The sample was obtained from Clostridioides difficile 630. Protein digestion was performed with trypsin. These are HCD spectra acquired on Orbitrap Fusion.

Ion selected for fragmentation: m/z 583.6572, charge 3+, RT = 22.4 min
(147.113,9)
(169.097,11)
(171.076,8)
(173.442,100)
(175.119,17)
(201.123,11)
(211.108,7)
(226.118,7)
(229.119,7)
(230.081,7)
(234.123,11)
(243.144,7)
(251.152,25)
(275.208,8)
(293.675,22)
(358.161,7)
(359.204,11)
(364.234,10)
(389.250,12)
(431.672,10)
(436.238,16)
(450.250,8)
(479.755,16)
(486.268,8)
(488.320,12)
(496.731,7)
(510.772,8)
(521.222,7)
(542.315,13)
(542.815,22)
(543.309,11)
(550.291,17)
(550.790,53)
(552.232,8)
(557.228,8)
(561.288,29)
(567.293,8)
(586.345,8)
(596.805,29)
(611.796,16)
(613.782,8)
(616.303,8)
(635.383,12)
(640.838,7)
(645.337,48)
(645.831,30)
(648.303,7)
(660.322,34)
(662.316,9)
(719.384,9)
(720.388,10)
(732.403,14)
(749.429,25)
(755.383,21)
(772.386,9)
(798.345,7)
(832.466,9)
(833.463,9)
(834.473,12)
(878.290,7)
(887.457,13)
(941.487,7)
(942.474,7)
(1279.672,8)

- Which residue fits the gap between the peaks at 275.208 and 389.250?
  The difference is 114.042, which corresponds to asparagine (N), residue mass 114.043.

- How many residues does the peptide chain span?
  Residue count: 15.

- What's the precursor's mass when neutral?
  That works out to 1747.950 Da: (m/z − 1.00728) × 3.

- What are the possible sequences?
  #1 LKEVESSNLNFVNKK (0.99)

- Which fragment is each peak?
  147.11 y(1) | 275.21 y(2) | 389.25 y(3) | 488.32 y(4) | 567.29 y(10)-NH3(2+) | 635.38 y(5) | 732.40 y(6)-NH3 | 749.43 y(6) | 755.38 b(7)-H2O | 887.46 b(8) | 1279.67 y(11)